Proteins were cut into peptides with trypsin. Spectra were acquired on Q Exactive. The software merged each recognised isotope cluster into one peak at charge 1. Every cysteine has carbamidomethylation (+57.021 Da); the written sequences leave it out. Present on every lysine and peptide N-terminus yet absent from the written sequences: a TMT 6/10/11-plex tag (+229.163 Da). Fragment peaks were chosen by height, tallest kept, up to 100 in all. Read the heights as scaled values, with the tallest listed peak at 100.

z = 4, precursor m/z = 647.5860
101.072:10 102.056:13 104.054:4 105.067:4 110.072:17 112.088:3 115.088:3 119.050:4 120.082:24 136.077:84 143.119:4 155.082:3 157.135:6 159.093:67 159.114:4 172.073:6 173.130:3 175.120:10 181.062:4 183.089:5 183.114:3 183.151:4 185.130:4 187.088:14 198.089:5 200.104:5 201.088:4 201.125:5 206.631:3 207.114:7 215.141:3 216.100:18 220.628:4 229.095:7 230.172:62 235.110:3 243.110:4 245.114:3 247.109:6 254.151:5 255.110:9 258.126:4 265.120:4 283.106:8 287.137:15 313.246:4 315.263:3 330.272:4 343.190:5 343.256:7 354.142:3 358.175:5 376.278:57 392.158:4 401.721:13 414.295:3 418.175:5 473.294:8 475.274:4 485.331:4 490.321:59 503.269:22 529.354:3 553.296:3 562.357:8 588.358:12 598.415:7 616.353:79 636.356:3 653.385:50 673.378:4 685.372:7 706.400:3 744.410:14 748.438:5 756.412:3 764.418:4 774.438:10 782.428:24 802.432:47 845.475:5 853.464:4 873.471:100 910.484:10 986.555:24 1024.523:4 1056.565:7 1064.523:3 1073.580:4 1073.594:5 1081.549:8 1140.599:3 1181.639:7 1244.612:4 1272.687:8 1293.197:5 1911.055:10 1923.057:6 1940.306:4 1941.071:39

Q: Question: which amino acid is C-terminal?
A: Residue: lysine (K).

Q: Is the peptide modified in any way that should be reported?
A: No modification to report.

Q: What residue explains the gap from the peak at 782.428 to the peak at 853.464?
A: Between the peaks lies a gap of 71.036, matching alanine (A), for which the residue mass is 71.037.

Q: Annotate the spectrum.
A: 376.278 [y1], 490.321 [y2], 653.385 [y3], 782.428 [y4], 853.464 [y5], 910.484 [y6], 1024.523 [y7], 1081.549 [y8], 1244.612 [y9], 503.269 [b3], 616.353 [b4], 802.432 [b5], 873.471 [b6], 986.555 [b7], 1073.580 [b8], 1272.687 [b10], 473.294 [y2-NH3], 636.356 [y3-NH3], 764.418 [y4-H2O], 1064.523 [y8-NH3], 475.274 [a3], 588.358 [a4], 774.438 [a5], 845.475 [a6], 157.135 [int. AI-CO], 172.073 [int. GN], 173.130 [int. IS-CO], 183.114 [int. IS-H2O], 185.130 [int. AI], 198.089 [int. SQ-H2O], 200.104 [int. QA], 201.088 [int. AE], 201.125 [int. IS], 207.114 [int. AY-CO], 215.141 [int. TL], 216.100 [int. SQ], 229.095 [int. GNG], 235.110 [int. AY], 243.110 [int. NGA], 258.126 [int. WA], 287.137 [int. SQA], 358.175 [int. SQAA], 392.158 [int. YGNG], 101.072 [immonium Q], 102.056 [immonium E], 136.077 [immonium Y], 159.093 [immonium W], 230.172 [cleaved tag]

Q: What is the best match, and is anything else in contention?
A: GDTLWAISQAAYGNGAEYNK, probability 0.99

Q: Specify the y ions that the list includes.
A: y1, y2, y3, y4, y5, y6, y7, y8 and y9.